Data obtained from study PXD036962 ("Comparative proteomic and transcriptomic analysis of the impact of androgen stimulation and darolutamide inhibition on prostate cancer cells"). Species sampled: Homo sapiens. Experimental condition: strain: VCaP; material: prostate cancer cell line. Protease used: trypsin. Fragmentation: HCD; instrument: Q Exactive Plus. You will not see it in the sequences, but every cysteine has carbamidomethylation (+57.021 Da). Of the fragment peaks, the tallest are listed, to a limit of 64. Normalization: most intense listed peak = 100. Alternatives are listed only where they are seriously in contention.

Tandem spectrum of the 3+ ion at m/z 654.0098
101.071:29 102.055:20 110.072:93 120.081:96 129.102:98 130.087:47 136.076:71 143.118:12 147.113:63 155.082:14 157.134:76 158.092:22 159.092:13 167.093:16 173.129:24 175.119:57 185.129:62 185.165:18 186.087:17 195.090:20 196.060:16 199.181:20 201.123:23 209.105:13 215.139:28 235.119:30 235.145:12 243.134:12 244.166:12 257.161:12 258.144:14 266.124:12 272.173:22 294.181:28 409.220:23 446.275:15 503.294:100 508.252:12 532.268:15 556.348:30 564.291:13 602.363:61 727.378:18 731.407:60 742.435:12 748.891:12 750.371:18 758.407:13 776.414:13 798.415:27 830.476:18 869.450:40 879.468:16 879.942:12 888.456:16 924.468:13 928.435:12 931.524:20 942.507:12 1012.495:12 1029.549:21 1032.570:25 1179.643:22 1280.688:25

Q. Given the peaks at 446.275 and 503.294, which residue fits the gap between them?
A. The observed gap, 57.019, agrees with the residue mass of glycine (G), 57.021.

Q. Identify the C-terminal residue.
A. Arginine (R)

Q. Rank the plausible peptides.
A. LASSSPHTFTTVEVGATVR [very strong, 99%]

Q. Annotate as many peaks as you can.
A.
- y1, 175.119
- y4, 446.275
- y5, 503.294
- y6, 602.363
- y7, 731.407
- y8, 830.476
- y9, 931.524
- y10, 1032.570
- y11, 1179.643
- y12, 1280.688
- y17++, 888.456
- b2, 185.129
- y1-NH3, 158.092
- y2-NH3, 257.161
- y14-H2O++, 748.891
- y17-NH3++, 879.942
- a2, 157.134
- a3, 244.166
- internal TV-CO, 173.129
- internal TV, 201.123
- internal PH, 235.119
- imm. E, 102.055
- imm. H, 110.072
- imm. F, 120.081

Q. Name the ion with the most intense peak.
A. m/z: 503.294 | Ion: y5 | Description: the last 5 residues (GATVR), charge 1+